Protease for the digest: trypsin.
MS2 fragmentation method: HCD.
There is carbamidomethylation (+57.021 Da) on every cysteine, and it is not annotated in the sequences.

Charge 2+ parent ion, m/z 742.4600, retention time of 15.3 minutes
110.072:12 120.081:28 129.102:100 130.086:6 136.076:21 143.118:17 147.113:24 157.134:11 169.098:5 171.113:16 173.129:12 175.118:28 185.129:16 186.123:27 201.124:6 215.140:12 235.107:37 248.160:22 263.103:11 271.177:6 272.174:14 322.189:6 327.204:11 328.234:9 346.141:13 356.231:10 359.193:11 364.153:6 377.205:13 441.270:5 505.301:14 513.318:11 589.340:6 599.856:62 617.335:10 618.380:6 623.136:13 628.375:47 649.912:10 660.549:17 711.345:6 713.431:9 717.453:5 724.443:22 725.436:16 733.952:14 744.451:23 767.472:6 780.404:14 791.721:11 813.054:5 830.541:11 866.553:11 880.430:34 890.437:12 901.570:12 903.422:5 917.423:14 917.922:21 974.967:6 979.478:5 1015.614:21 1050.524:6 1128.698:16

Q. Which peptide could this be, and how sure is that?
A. GKGLLNAIVIKETK 90%

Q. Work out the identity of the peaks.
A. [(147.113, "y1"), (248.160, "y2"), (377.205, "y3"), (505.301, "y4"), (618.380, "y5"), (717.453, "y6"), (830.541, "y7"), (901.570, "y8"), (1015.614, "y9"), (1128.698, "y10"), (649.912, "y12++"), (186.123, "b2"), (356.231, "b4"), (767.472, "b8"), (866.553, "b9"), (129.102, "y1-H2O"), (130.086, "y1-NH3"), (359.193, "y3-H2O"), (169.098, "b2-NH3"), (328.234, "a4"), (733.952, "precursor-NH3++")]

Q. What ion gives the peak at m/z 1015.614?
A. The ion at m/z 1015.614 is y9, corresponding to the last 9 residues (NAIVIKETK), charge 1+.

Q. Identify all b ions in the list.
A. b2, b4, b8 and b9.

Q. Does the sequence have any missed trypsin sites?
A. Cleavage did not occur after K2 and K11; the total is 2.